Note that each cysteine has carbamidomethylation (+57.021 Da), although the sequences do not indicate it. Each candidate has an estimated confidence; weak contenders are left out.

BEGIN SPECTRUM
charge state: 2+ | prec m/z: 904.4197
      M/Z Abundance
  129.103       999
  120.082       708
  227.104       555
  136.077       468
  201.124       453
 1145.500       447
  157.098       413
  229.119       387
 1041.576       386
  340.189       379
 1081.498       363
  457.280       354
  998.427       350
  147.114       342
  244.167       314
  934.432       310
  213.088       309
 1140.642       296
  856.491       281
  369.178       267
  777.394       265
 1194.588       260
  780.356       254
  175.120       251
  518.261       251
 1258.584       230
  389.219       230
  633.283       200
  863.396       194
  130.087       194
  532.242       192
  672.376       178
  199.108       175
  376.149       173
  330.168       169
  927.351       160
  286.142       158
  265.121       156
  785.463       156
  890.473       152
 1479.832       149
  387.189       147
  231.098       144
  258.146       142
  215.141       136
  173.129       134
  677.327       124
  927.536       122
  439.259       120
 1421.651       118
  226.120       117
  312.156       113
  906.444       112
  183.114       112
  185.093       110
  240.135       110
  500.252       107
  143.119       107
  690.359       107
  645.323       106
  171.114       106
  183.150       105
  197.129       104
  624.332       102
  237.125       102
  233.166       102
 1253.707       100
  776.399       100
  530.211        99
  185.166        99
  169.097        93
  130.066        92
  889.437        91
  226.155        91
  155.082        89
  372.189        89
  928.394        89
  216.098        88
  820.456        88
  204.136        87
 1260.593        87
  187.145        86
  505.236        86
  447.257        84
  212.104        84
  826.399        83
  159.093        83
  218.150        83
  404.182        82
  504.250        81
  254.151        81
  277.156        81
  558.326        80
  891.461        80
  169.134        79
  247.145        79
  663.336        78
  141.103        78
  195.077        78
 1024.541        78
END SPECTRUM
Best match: GVETYLFAM(+15.99)FDENQK
P(correct): 0.99
Mods: oxidation on M9 | Chemical formula: C81H118N18O27S | Mass error: +6.3 ppm | Explained intensity: 43% | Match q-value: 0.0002 | Observed mass: 1806.825 Da
Fragment assignments: a2 = 129.103 | imm(F) = 120.082 | imm(Y) = 136.077 | y9 = 1145.500 | b2 = 157.098 | y9-CH4SO = 1081.498 | y8 = 998.427 | y1 = 147.114 | y8-CH4SO = 934.432 | b4-H2O = 369.178 | y10-CH4SO = 1194.588 | y6 = 780.356 | y4 = 518.261 | y10 = 1258.584 | y3 = 389.219 | y5 = 633.283 | y7-CH4SO = 863.396 | y1-NH3 = 130.087 | b5-H2O = 532.242 | int. VET = 330.168 | b3 = 286.142 | b4 = 387.189 | a3 = 258.146 | y11 = 1421.651 | int. VET-H2O = 312.156 | y4-H2O = 500.252 | b6-H2O = 645.323 | y3-NH3 = 372.189 | b6 = 663.336

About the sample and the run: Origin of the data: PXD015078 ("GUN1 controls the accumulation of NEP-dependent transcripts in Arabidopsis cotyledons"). The sample was prepared from Arabidopsis thaliana. Sample details: strain: Col-0; genotype: wild type; material: seedlings (cotyledons); treatment: none (no lincomycin); time: 6 days after sowing; extract: soluble protein fraction. Protease used: trypsin. Spectra were acquired on Q Exactive.